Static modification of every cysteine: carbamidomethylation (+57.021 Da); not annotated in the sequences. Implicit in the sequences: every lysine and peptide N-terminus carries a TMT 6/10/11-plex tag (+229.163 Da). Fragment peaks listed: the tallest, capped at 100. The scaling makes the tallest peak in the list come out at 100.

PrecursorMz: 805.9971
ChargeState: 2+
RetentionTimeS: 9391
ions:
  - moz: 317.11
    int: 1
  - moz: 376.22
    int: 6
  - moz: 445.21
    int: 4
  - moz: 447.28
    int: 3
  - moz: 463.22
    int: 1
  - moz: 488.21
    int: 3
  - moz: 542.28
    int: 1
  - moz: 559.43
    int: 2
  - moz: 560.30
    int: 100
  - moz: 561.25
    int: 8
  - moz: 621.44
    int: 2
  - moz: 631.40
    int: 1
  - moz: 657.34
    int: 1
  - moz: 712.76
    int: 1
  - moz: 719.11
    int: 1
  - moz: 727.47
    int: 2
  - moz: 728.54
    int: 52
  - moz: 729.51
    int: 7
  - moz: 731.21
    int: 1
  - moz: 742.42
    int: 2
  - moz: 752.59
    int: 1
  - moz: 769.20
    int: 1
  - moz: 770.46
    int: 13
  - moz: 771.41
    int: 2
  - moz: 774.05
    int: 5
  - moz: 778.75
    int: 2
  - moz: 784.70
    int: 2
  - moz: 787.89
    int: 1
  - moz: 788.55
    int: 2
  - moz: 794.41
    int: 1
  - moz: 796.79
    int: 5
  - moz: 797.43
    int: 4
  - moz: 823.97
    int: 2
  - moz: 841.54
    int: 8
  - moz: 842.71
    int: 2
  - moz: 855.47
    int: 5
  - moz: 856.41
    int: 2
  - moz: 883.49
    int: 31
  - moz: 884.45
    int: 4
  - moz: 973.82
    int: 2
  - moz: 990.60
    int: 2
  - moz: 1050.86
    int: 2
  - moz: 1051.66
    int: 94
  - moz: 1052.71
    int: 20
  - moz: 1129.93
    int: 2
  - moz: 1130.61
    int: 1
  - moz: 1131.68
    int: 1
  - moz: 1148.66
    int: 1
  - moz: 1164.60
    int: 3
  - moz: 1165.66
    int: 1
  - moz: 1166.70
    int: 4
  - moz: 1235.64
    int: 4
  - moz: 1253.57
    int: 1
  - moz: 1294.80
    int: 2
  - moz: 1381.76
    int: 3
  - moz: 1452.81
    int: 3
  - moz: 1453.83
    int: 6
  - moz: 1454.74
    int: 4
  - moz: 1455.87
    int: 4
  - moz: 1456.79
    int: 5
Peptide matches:
1. SQDPIIPALAK [0.99]
PTMs: only the fixed ones
Elemental formula: C68[13C]8H129N15[15N]2O20
Calculated monoisotopic mass: 1609.9809 Da
Intensity explained: 79%
Cleavages seen: 7 of 10
Species: Mus musculus
Ions assigned: {"376.22": "y1", "445.21": "b2", "447.28": "y2", "560.30": "b3 or y3", "631.40": "y4", "728.54": "y5", "729.51": "y5 isotope", "742.42": "a5", "770.46": "b5", "771.41": "b5 isotope", "841.54": "y6", "842.71": "y6 isotope", "855.47": "a6", "883.49": "b6", "884.45": "b6 isotope", "1051.66": "y8", "1052.71": "y8 isotope", "1164.60": "b9", "1165.66": "b9 isotope", "1166.70": "y9", "1235.64": "b10"}

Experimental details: Species of origin: Mus musculus. Digestion protease: trypsin. Run on Orbitrap Fusion Lumos, fragmented with CID. The fragment scans are low resolution (about ±0.5 m/z).